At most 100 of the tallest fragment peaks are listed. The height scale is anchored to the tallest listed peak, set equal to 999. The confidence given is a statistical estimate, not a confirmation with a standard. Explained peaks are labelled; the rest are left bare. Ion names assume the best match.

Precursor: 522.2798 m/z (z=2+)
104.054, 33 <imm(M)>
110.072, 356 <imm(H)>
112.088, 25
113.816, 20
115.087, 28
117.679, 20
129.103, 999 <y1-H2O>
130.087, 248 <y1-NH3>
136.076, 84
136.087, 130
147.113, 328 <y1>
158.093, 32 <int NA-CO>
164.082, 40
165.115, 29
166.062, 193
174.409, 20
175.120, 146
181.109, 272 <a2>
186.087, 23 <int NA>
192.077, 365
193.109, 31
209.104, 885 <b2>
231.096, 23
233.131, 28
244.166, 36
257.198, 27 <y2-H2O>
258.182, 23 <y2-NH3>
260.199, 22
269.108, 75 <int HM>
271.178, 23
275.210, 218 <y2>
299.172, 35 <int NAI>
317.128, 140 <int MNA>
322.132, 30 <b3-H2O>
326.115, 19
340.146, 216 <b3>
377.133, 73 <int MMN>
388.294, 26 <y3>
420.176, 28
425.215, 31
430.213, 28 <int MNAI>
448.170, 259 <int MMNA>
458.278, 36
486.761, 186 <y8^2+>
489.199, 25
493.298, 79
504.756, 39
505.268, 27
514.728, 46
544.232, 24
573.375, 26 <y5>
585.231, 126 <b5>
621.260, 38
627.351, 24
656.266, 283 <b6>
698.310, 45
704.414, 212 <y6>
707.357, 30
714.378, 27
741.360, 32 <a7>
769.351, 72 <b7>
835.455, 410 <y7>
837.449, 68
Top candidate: AHMMNAIKK (confidence 0.99)
Formula: C44H78N14O11S2
Calculated mass: 1042.5416 Da
Error: +3.3 ppm
Matched intensity: 75%
From protein: Probable rRNA-processing protein EBP2 (EBNA1BP2, Q99848)
Order not fixed by the main ion series: none

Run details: Species sampled: Homo sapiens. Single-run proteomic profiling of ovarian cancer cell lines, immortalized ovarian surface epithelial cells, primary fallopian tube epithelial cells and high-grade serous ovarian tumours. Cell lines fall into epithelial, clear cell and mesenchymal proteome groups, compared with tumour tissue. Experimental condition: material: cell line; strain: OVCA433. The protease here was trypsin. How were the ions fragmented? By HCD.